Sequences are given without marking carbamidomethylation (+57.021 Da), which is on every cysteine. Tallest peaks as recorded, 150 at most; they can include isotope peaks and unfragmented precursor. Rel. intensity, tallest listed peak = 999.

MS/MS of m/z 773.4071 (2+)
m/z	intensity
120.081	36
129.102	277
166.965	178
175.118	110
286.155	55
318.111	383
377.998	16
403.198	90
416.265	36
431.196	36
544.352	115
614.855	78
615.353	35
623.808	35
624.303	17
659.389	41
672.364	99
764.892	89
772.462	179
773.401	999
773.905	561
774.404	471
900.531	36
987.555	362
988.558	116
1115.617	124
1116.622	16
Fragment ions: {"175.118": "y1", "416.265": "y3", "544.352": "y4", "659.389": "y5", "900.531": "y7", "987.555": "y8", "1115.617": "y9", "614.855": "y10²⁺", "672.364": "y11²⁺", "318.111": "b3", "431.196": "b4", "286.155": "y2-NH3", "403.198": "a4", "764.892": "p-NH3²⁺", "773.401": "p²⁺", "615.353": "y10²⁺ M+1", "773.905": "p²⁺ M+1", "774.404": "p²⁺ M+2", "988.558": "y8 M+1", "1116.622": "y9 M+1"}
Match: MADLQSQLDKLQR
Confidence: 0.99
PTMs: none
Formula: C64H112N20O22S
Calculated mass: 1544.7981 Da
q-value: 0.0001
From protein: Motility protein fimV (fimV, Q88LE1)
Protein positions: 307-319
Measured neutral mass: 1544.800 Da

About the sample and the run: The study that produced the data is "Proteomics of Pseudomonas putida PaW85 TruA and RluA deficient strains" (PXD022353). Taxon: Pseudomonas putida KT2440. Sample details: strain: PaW85 (KT2440 isogenic); material: whole cells; genotype: wild type; medium: M9 glucose + casamino acids; time: mid-log phase. Enzyme: trypsin. Mass spectrometer: LTQ Orbitrap XL.